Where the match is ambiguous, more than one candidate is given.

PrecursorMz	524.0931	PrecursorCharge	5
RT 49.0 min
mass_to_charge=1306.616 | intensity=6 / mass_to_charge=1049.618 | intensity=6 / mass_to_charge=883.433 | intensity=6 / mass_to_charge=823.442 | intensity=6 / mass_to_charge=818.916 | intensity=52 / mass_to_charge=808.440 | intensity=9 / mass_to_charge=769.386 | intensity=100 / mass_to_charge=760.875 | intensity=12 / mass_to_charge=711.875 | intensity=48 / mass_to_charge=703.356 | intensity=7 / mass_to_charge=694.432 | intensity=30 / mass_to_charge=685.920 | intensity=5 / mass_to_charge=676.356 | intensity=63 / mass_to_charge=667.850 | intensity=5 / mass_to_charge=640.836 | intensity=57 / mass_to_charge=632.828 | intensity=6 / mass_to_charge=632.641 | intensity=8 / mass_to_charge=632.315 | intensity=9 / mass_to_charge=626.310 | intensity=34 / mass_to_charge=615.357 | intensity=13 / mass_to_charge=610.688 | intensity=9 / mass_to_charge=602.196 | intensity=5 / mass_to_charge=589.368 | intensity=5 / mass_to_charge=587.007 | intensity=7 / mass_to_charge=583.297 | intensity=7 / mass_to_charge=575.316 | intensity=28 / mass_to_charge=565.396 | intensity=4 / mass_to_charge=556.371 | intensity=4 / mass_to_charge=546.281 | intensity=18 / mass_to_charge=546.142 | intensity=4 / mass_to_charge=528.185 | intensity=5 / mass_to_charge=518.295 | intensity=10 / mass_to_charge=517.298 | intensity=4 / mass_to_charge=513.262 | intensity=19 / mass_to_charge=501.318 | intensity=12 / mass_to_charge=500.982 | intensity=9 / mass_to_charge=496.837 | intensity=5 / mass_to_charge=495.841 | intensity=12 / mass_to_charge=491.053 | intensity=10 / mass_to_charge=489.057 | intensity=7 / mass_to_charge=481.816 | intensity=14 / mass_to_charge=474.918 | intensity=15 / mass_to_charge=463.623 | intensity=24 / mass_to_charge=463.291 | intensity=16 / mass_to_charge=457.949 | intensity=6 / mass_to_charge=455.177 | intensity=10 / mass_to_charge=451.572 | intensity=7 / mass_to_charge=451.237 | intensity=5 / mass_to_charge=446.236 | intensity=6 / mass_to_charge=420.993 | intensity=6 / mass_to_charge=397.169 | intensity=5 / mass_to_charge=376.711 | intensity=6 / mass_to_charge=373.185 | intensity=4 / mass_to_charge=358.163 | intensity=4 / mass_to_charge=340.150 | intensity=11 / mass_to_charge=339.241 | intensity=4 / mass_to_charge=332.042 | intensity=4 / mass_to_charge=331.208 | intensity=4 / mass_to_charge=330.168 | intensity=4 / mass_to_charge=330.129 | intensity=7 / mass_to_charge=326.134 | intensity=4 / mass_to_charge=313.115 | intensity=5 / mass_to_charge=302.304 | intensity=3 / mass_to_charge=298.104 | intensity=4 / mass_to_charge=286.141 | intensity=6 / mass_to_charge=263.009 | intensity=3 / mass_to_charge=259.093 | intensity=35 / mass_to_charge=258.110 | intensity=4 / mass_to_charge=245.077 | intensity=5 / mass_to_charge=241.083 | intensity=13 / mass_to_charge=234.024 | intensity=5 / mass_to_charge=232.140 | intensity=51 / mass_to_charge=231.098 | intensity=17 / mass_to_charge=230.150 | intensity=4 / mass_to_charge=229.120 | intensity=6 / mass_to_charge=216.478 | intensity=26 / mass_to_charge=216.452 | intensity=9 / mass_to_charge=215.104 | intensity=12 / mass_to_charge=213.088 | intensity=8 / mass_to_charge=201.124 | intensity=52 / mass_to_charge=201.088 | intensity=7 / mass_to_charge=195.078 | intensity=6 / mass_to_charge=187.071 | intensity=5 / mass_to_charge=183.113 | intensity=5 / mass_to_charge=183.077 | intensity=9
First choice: EADETKLAEEIPLKILAHNGLVGR
Estimated probability: 99%
Runners-up: nothing close
Formula: C115H194N32O37
Intensity explained: 30%
Bonds covered: 13 of 23
From protein: Insulin-like growth factor 2 mRNA-binding protein 2 (IGF2BP2, Q9Y6M1)
Position in protein: 265-288
Protein's organism: Homo sapiens
Order not shown by the fragments: E1-A2, D3-L7, P12-L13, G20-L21, G23-R24
Assigned peaks: 183.077: b2-H2O, 201.088: b2, 232.140: y2, 298.104: b3-H2O, 330.129: internal-AEE, 331.208: y3, 339.241: internal-PLK, 376.711: y7²⁺, 463.291: y13³⁺, 463.623: y13³⁺+i, 500.982: y14³⁺, 501.318: y5, 528.185: b5-H2O, 587.007: y16³⁺, 589.368: y11²⁺, 610.688: y17³⁺, 615.357: y6, 685.920: y13-NH3²⁺, 694.432: y13²⁺, 769.386: b7-H2O, 823.442: y8, 1049.618: y10

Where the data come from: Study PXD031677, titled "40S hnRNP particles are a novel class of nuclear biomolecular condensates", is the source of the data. Origin (species): Homo sapiens. Enzyme used for proteolysis: trypsin.